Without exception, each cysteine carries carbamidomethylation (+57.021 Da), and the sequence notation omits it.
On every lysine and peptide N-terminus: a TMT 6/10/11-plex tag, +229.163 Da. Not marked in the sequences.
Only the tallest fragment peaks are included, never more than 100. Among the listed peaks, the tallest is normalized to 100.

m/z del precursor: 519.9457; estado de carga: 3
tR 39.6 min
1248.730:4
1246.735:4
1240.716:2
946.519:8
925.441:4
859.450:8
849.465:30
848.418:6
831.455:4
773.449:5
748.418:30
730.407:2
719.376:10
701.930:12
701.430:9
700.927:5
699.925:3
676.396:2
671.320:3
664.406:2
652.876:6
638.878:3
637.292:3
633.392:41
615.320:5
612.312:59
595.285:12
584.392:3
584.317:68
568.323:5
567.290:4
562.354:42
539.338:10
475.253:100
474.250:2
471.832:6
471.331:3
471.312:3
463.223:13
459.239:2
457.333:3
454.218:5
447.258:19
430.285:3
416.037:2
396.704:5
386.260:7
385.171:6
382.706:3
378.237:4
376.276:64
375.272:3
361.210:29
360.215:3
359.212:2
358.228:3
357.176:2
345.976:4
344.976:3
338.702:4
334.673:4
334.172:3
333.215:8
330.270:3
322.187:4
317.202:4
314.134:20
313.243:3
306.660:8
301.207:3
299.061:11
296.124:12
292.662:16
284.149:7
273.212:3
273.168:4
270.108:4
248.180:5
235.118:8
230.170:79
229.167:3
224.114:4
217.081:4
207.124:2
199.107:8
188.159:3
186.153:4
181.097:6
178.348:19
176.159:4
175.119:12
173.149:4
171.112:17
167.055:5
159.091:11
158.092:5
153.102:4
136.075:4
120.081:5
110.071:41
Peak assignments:
y1: 376.276
y2: 562.354
y3: 633.392
y3^2: 317.202
y4: 748.418
y5: 849.465
y6: 946.519
b1: 361.210
b2: 475.253
b3: 612.312
b3^2: 306.660
b6: 925.441
b6^2: 463.223
y2-NH3^2: 273.168
y4-H2O: 730.407
y5-H2O: 831.455
b3-NH3: 595.285
b5-H2O^2: 396.704
b6-H2O^2: 454.218
a1: 333.215
a2: 447.258
a3: 584.317
int PT-CO: 171.112
int PT-H2O: 181.097
int PT: 199.107
int HP-CO: 207.124
int TD: 217.081
int HP: 235.118
int PTD-H2O: 296.124
int PTD: 314.134
int PTDA: 385.171
immonium H: 110.071
immonium W: 159.091
whole tag: 230.170
Plausible peptides:
* MNHPTDAWK (secure, 99%)
PTMs: only the fixed ones; Mass error: -1.4 ppm; Share of listed intensity explained: 71%; Bonds covered: 8 of 8; Precursor neutral mass: 1556.815 Da; Cleavage: one end was not made by the enzyme; Stretches of unproven order: none

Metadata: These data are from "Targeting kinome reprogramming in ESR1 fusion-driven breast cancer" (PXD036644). Species listed for the study: Homo sapiens and Mus musculus. The sample: material: patient-derived xenograft tumor; clinical group: ER-positive breast cancer; fraction: 05. Protein digestion was performed with trypsin. Precursors were fragmented using HCD; instrument: LTQ Orbitrap.